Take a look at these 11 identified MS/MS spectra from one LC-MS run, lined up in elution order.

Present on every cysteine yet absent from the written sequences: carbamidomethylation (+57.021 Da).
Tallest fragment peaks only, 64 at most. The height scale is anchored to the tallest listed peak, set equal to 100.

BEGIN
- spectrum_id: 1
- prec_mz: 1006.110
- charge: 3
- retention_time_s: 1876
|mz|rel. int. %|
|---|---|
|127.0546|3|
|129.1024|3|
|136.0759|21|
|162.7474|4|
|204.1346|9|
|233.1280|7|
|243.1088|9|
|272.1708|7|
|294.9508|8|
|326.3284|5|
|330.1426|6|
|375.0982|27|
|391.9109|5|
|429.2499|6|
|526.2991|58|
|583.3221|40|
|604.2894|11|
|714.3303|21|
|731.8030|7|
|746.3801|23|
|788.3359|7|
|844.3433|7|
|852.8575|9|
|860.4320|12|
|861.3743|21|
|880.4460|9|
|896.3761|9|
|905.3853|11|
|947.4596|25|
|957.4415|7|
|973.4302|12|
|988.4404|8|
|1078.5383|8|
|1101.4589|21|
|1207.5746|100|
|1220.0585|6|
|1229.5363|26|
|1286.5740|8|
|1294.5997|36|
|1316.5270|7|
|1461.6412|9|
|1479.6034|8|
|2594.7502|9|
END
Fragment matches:
  129.10 y1-H2O
  136.08 Y immonium
  204.13 y2
  243.11 int(NQ)
  330.14 int(NQS)
  429.25 y4
  526.30 y5
  583.32 y6
  604.29 y11^2+
  731.80 b13-NH3^2+
  746.38 y7
  788.34 b7
  852.86 b15-NH3^2+
  860.43 y8
  861.37 b15^2+
  896.38 b16-NH3^2+
  947.46 y9
  973.43 b9
  1101.46 b10
  1207.57 y11
  1229.54 b11
  1294.60 y12
  1461.64 b13-H2O
  1479.60 b13
Possible identities: {"SGYQSHQGQQQSYNQSPYSNYGPPQGK with an M+1 precursor": "90%"}
Share of listed intensity explained: 75%; Bond coverage: 14 of 26; Organism: Homo sapiens; Measured neutral mass: 3015.308 Da (M+1 peak)

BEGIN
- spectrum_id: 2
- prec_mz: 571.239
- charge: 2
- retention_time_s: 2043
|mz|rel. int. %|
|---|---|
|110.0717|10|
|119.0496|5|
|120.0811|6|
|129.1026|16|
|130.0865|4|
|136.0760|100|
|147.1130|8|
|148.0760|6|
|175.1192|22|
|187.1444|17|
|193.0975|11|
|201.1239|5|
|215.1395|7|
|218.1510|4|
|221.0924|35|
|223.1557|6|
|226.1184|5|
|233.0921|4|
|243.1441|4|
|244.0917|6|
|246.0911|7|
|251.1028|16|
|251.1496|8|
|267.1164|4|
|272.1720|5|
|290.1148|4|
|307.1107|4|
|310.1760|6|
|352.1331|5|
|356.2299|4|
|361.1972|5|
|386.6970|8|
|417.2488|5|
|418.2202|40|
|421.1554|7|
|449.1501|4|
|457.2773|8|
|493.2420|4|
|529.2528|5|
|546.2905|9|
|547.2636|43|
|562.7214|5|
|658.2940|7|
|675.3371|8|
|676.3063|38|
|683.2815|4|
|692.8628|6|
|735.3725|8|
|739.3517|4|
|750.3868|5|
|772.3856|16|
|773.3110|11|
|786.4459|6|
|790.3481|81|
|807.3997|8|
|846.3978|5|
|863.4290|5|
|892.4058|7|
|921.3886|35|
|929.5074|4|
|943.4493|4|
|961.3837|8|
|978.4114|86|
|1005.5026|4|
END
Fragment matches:
  136.08 Y immonium
  175.12 y1
  193.10 a2
  221.09 b2
  244.09 int(NE)
  246.09 int(MN)
  352.13 b3
  361.20 y2
  418.22 y3
  449.15 b4-NH3
  529.25 y4-H2O
  547.26 y4
  658.29 y5-H2O
  676.31 y5
  790.35 y6
  921.39 y7
  961.38 y8-NH3
  978.41 y8
Possible identities: {"YGMNEEGWR": "99%"}
Share of listed intensity explained: 63%; Bond coverage: 8 of 8; Organism: Homo sapiens; Measured neutral mass: 1140.463 Da

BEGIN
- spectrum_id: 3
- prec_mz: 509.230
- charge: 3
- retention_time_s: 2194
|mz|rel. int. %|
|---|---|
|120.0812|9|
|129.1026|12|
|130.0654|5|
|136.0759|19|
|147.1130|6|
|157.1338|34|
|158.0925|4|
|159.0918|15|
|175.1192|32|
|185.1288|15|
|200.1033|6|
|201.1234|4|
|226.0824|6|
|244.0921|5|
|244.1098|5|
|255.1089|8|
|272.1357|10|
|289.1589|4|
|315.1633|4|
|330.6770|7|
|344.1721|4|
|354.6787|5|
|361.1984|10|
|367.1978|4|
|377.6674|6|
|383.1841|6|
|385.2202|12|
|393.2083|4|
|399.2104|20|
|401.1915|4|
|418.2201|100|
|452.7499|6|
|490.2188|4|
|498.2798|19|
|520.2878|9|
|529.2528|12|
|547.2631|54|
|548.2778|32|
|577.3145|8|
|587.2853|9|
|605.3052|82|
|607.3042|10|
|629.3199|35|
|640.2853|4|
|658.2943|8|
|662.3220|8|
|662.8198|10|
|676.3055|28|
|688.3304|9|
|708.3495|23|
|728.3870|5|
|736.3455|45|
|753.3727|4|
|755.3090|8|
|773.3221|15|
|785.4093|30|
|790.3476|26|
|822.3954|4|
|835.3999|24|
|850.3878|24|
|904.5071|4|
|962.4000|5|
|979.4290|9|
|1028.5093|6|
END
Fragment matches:
  136.08 Y immonium
  158.09 y1-NH3
  159.09 W immonium
  175.12 y1
  226.08 int(NE-H2O)
  244.09 int(NE)
  244.11 int(GW)
  255.11 b2-NH3
  272.14 b2
  344.17 y2-NH3
  361.20 y2
  385.22 b3
  401.19 y3-NH3
  418.22 y3
  490.22 b8^2+
  520.29 a4
  529.25 y4-H2O
  547.26 y4
  548.28 b4
  605.31 b5
  658.29 y5-H2O
  676.31 y5
  708.35 a6
  736.35 b6
  773.32 y6-NH3
  790.35 y6
  822.40 a7
  850.39 b7
  962.40 b8-NH3
  979.43 b8
Possible identities: {"N(+0.98)RLYGMNEEGWR": "99%"}
Share of listed intensity explained: 64%; Bond coverage: 10 of 11; Organism: Homo sapiens; Measured neutral mass: 1524.668 Da

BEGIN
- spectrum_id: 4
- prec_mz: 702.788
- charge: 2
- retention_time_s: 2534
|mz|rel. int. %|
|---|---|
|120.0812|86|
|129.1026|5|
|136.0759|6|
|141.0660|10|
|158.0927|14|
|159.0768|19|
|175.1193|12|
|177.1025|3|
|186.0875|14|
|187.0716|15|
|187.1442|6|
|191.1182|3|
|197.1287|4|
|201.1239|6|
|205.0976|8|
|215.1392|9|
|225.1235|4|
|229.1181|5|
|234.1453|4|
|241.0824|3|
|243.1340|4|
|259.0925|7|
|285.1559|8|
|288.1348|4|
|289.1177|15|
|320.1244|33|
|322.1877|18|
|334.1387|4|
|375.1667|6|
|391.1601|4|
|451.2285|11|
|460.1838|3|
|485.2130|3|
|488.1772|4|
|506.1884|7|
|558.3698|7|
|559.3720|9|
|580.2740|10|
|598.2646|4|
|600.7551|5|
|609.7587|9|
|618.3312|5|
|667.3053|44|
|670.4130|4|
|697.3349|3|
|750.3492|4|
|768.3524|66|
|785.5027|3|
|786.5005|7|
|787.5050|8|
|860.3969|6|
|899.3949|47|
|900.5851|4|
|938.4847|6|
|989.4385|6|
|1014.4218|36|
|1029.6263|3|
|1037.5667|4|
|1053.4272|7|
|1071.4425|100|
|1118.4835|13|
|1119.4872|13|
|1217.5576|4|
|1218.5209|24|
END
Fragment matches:
  120.08 F immonium
  158.09 y1-NH3
  159.08 a2
  175.12 y1
  177.10 int(FG-CO)
  187.07 b2
  205.10 int(FG)
  241.08 int(EE-H2O)
  259.09 int(EE)
  320.12 int(FGD)
  322.19 y2
  334.14 b3
  391.16 b4
  451.23 y3
  488.18 b5-H2O
  506.19 b5
  580.27 y4
  600.76 y10-H2O^2+
  609.76 y10^2+
  667.31 y5
  750.35 y6-H2O
  768.35 y6
  899.39 y7
  1014.42 y8
  1053.43 y9-H2O
  1071.44 y9
  1218.52 y10
Possible identities: {"N(+0.98)AFGDMTSEEFR": "99%"}
Share of listed intensity explained: 72%; Bond coverage: 10 of 11; Organism: Homo sapiens; Measured neutral mass: 1403.561 Da

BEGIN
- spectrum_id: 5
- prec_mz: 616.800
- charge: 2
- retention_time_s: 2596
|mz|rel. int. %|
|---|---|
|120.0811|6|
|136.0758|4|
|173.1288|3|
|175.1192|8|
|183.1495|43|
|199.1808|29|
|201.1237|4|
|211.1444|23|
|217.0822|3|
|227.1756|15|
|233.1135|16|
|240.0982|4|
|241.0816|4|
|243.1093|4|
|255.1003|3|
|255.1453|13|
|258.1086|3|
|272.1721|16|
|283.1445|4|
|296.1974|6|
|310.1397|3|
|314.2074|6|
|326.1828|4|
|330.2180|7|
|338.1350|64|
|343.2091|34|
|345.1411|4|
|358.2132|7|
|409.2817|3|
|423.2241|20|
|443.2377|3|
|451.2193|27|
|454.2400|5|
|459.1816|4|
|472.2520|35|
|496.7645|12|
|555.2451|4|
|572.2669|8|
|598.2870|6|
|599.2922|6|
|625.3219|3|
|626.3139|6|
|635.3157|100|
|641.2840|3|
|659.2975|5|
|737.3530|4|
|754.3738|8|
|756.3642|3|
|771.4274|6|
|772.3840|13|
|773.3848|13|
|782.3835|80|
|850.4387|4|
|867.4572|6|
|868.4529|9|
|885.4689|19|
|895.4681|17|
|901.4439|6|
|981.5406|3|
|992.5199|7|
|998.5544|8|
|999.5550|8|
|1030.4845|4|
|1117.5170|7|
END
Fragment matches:
  120.08 F immonium
  136.08 Y immonium
  175.12 y1
  183.15 int(PL-CO)
  211.14 int(PL)
  241.08 b2
  255.15 y2-NH3
  272.17 y2
  310.14 a3
  326.18 y3-NH3
  338.14 b3
  343.21 y3
  358.21 int(PLF)
  423.22 a4
  451.22 b4
  454.24 y4-H2O
  472.25 y4
  496.76 y8^2+
  598.29 b5
  635.32 y5
  782.38 y6
  895.47 y7
  992.52 y8
Possible identities: {"(-17.03)-QEPLFYEAPR": "99%"}
Share of listed intensity explained: 66%; Bond coverage: 8 of 9; Organism: Homo sapiens; Measured neutral mass: 1231.585 Da

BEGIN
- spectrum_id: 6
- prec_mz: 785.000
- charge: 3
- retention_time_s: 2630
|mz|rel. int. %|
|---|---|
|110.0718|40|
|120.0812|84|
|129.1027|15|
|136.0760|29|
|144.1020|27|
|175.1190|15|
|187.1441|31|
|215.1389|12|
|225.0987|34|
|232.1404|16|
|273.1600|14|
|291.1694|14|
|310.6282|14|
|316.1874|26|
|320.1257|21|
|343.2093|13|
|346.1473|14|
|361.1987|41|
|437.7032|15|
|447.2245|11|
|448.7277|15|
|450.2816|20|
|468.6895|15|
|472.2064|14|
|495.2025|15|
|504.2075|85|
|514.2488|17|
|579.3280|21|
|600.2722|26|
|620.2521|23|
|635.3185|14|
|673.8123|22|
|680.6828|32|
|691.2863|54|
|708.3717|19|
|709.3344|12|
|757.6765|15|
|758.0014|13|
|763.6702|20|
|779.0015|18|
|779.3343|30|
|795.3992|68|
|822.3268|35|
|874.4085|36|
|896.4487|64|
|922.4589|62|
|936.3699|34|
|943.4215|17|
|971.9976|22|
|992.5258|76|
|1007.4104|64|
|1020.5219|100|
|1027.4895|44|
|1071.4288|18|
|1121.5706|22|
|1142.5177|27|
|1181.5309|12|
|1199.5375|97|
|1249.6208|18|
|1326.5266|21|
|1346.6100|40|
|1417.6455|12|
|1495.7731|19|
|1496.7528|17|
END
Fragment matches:
  110.07 H immonium
  120.08 F immonium
  225.10 b2
  310.63 b5^2+
  320.13 int(TM(+15.99)A)
  346.15 b6^2+
  468.69 b8^2+
  495.20 b9-H2O^2+
  504.21 b9^2+
  620.25 b5
  691.29 b6
  822.33 b7
  936.37 b8
  1007.41 b9
  1326.53 b12
Possible identities: {"HSFTM(+15.99)AMNAFGDMTSEEFRQ": "90%"}
Share of listed intensity explained: 29%; Bond coverage: 7 of 19; Organism: Homo sapiens; Measured neutral mass: 2351.978 Da

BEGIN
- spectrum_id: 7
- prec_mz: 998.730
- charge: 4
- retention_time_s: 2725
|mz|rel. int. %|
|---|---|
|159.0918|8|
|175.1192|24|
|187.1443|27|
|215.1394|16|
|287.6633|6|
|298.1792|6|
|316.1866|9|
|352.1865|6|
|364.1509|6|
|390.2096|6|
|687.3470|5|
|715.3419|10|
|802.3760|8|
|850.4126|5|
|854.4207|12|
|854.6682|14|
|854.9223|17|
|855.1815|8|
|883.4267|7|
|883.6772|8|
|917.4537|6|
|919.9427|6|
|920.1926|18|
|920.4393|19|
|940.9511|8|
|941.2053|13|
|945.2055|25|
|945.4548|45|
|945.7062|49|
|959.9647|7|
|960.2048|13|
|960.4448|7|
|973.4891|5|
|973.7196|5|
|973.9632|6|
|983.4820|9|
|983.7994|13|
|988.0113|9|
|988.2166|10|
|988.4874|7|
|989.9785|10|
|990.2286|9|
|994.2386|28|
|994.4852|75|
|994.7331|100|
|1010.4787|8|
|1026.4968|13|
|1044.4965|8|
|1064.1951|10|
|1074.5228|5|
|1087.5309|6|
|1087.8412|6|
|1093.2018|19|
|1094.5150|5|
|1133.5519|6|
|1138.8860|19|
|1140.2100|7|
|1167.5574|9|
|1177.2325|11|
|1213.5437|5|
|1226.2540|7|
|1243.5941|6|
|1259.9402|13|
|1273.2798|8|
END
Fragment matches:
  159.09 W immonium
  175.12 y1
  187.14 a2
  215.14 b2
  287.66 y4^2+
  298.18 b3-H2O
  316.19 b3
  352.19 y5^2+
  364.15 int(TFD)
  687.35 a6
  715.34 b6
  802.38 b7
  919.94 y29^4+
  920.19 y29^4+ iso1
  920.44 y29^4+ iso2
  945.21 y30^4+
  945.45 y30^4+ iso1
  945.71 y30^4+ iso2
  983.48 y23^3+
  994.24 parent-H2O^4+
  994.49 parent-NH3^4+
  994.73 parent-NH3^4+ iso1
  1010.48 y16^2+
  1026.50 y24^3+
  1044.50 b9
  1064.20 y25^3+
  1074.52 y17^2+
  1093.20 y26^3+
  1138.89 y27^3+
  1140.21 b28^3+
  1167.56 y18^2+
  1177.23 y28^3+
  1226.25 y29^3+
  1243.59 b11
  1259.94 y30^3+
  1273.28 b31^3+
Possible identities: {"TLTFDHSLEAQWTKWKAMHNRLYGMNEEGWRR": "90%"}
Share of listed intensity explained: 73%; Bond coverage: 15 of 31; Organism: Homo sapiens; Measured neutral mass: 3990.891 Da

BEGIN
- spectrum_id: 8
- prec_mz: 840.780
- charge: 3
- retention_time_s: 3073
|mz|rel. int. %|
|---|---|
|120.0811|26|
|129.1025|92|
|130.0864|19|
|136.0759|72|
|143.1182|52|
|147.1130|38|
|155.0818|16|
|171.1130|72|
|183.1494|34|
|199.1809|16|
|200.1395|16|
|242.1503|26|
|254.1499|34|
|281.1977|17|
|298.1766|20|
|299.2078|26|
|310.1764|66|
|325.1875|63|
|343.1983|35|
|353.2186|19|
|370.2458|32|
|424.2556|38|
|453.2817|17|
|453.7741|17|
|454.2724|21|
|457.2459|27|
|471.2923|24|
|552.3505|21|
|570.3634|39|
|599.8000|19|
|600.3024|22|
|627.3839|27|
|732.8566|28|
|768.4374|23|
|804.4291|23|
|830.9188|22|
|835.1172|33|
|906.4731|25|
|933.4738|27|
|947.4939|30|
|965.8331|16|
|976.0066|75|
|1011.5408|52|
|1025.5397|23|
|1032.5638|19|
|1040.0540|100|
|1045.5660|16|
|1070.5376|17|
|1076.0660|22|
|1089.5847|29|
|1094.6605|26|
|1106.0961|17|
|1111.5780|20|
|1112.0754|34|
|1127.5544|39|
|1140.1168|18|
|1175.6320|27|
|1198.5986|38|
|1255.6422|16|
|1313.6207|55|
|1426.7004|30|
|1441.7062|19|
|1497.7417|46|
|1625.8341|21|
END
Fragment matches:
  120.08 F immonium
  129.10 y1-H2O
  130.09 y1-NH3
  136.08 Y immonium
  143.12 int(AV-CO)
  147.11 y1
  155.08 int(GP)
  171.11 int(AV)
  200.14 b2
  242.15 int(AVA)
  254.15 int(VGP)
  281.20 b3-H2O
  298.18 int(PIS)
  299.21 b3
  310.18 y2
  343.20 int(AVAT)
  353.22 b4-NH3
  370.25 b4
  453.28 b5-H2O
  453.77 b10-H2O^2+
  454.27 b5-NH3
  457.25 y3
  471.29 b5
  552.35 b6-H2O
  570.36 b6
  599.80 y10^2+
  600.30 y10^2+ iso1
  627.38 b7
  804.43 y6
  835.12 parent-NH3^3+
  933.47 y7
  947.49 y17^2+
  1025.54 y19^2+
  1032.56 b21^2+
  1070.54 y8
  1076.07 y20^2+
  1094.66 b12
  1106.10 b22^2+
  1111.58 y21^2+
  1112.08 y21^2+ iso1
  1127.55 y9
  1198.60 y10
  1313.62 y11
  1426.70 y12
  1497.74 y13
Possible identities: {"KAVATVGPISVAIDAGHESFLFYK": "90%"}
Share of listed intensity explained: 69%; Bond coverage: 17 of 23; Organism: Homo sapiens; Measured neutral mass: 2519.318 Da

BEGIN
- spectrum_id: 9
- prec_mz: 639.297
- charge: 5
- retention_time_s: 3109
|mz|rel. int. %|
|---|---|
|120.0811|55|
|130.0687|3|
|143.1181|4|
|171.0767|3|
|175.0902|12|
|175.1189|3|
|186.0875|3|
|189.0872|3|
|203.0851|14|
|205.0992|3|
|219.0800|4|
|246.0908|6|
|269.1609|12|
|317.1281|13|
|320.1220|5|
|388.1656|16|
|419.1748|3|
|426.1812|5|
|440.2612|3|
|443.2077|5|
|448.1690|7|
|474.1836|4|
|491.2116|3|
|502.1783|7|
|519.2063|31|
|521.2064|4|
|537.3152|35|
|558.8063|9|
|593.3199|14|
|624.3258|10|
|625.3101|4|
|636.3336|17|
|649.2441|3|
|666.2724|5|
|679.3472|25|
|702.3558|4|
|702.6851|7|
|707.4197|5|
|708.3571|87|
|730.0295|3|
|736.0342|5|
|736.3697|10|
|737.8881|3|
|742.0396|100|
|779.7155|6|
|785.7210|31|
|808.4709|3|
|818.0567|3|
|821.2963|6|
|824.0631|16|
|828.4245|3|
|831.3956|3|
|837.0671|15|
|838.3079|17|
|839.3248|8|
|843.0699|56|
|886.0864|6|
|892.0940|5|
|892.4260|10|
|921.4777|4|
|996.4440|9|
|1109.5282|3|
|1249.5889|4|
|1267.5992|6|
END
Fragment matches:
  120.08 F immonium
  171.08 int(TS-H2O)
  175.09 a2
  175.12 y1
  186.09 int(NA)
  189.09 int(TS)
  203.09 b2
  205.10 int(FG)
  246.09 int(MN)
  317.13 int(AMN)
  320.12 int(FGD)
  388.17 int(AMNA)
  448.17 b4
  491.21 a5
  502.18 b5-NH3
  519.21 b5
  558.81 y9^2+
  593.32 y14^3+
  624.33 y10^2+
  636.33 y15^3+
  649.24 b6-NH3
  666.27 b6
  679.35 y16^3+
  708.36 y17^3+
  737.89 y12^2+
  742.04 y18^3+
  785.72 y19^3+
  821.30 b8-NH3
  824.06 y20^3+
  843.07 y21^3+
  892.09 y22^3+
  892.43 y22^3+ iso1
Possible identities: {"MAMNAFGDMTSEEFRQVMNGFQNRKPR": "99%"}
Share of listed intensity explained: 73%; Bond coverage: 15 of 26; Organism: Homo sapiens; Measured neutral mass: 3191.449 Da

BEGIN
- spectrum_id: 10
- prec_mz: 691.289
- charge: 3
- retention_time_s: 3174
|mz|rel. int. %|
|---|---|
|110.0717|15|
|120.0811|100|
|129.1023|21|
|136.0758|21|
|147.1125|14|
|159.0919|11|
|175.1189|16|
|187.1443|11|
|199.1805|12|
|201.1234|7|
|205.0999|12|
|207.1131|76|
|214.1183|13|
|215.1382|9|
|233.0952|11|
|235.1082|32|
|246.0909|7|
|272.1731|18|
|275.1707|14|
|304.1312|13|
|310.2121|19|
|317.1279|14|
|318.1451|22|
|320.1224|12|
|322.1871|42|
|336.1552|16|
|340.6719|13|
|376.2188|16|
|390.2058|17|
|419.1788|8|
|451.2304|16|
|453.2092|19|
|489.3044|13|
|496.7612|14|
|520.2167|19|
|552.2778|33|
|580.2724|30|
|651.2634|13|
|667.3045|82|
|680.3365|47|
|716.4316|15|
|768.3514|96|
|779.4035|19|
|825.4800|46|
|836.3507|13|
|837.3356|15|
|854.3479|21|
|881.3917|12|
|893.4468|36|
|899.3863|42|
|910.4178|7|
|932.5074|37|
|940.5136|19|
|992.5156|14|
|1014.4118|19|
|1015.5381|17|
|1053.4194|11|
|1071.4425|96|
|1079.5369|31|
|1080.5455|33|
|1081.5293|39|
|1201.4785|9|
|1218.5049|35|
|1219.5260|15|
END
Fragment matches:
  120.08 F immonium
  175.12 y1
  205.10 int(TM-CO)
  207.11 a2
  233.10 int(TM)
  235.11 b2
  246.09 int(MN)
  304.13 int(TMA)
  317.13 int(AMN)
  318.15 b3-H2O
  320.12 int(FGD)
  322.19 y2
  336.16 b3
  451.23 y3
  520.22 b5-H2O
  580.27 y4
  651.26 b6-H2O
  667.30 y5
  768.35 y6
  836.35 b8-H2O
  837.34 b8-NH3
  854.35 b8
  881.39 y7-H2O
  899.39 y7
  1014.41 y8
  1053.42 y9-H2O
  1071.44 y9
  1201.48 y10-NH3
  1218.50 y10
Possible identities: {"SFTMAMNAFGDMTSEEFR": "99%"}
Share of listed intensity explained: 57%; Bond coverage: 12 of 17; Organism: Homo sapiens; Measured neutral mass: 2070.845 Da

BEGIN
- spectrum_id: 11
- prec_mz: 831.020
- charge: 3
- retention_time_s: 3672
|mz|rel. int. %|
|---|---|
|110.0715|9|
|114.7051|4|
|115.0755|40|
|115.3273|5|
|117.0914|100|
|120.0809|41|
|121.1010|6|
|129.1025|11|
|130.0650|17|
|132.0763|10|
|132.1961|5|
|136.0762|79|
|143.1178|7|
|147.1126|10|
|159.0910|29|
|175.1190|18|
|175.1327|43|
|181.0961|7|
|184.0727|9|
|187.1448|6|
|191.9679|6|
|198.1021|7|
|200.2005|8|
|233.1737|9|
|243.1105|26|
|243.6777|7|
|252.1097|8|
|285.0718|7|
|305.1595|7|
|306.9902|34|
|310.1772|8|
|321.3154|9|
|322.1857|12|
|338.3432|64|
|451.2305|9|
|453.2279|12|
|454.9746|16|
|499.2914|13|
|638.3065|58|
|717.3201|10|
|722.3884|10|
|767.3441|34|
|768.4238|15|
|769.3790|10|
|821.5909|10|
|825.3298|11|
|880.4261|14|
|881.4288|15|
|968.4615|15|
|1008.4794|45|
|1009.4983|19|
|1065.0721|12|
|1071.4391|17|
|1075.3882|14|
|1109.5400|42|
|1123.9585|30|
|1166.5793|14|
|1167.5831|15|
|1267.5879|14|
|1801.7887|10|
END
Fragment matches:
  120.08 F immonium
  159.09 W immonium
  175.12 y1
  305.16 y2-NH3
  322.19 y2
  453.23 y3
  638.31 y5
  767.34 y6
  825.33 parent-NH3^3+
  880.43 y7
  1008.48 y9
  1109.54 y10
  1123.96 y20-NH3^2+
  1267.59 y12
Possible identities: {"(+42.01)-QGQCGSCWAFSATGALEGQMFR": "90%"}
Share of listed intensity explained: 32%; Bond coverage: 9 of 21; Organism: Homo sapiens; Measured neutral mass: 2490.038 Da

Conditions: Derived from Homo sapiens. How were the ions fragmented? By HCD.